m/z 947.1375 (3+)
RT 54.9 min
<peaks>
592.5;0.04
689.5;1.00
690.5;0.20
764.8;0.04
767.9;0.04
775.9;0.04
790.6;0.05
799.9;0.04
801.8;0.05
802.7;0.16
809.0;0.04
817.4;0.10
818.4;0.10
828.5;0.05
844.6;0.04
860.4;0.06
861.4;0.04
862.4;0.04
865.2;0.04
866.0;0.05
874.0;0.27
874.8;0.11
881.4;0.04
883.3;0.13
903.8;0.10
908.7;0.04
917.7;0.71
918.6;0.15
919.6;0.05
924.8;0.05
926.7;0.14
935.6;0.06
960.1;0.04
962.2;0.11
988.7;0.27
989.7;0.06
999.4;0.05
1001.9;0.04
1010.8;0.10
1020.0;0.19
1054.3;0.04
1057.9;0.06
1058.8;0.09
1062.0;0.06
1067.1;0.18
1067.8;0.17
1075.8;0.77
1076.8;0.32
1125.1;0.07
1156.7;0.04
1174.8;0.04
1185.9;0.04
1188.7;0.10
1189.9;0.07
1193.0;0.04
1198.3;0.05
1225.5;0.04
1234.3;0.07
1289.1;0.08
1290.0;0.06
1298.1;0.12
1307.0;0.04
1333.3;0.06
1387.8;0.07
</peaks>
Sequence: FNEEAAKLGDVNVYTISADLPFAQAR, probability 0.99
Mods: none
Calculated monoisotopic mass: 2838.4188 Da
Share of listed intensity explained: 69%
Backbone bonds with an ion: 14 of 25
Protein match: Thiol peroxidase (tpx, P80864)
Observed mass: 2838.391 Da
Residues the ladder does not order: F1-K7, G9-V11, N12-V13, Y14-T15, A23-Q24
Annotated peaks:
- y5, 592.5
- y6, 689.5
- y7, 802.7
- y8, 917.7
- y9, 988.7
- y10, 1075.8
- y11, 1188.7
- b7, 790.6
- b8, 903.8
- b11, 1174.8
- b13, 1387.8
- b17^2, 926.7
- b18^2, 962.2
- b19^2, 1020.0
- b22^2, 1198.3
- b24^2, 1298.1
- b25^2, 1333.3
- b11-H2O, 1156.7
- b19-H2O^2, 1010.8
- y23^3 or b15-H2O^2, 817.4
- y16^2 or b16^2, 883.3
- y10-NH3 or b10-NH3, 1058.8
- y6 isotope, 690.5
- y8 isotope, 918.6
- y9 isotope, 989.7
- y10 isotope, 1076.8
- y11 isotope, 1189.9

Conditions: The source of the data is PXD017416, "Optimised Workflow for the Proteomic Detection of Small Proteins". Sample species: Bacillus subtilis subsp. subtilis str. 168. The peptides result from digestion with trypsin. Fragmentation mode: CID. Expect fragment mass errors of up to 0.5 m/z.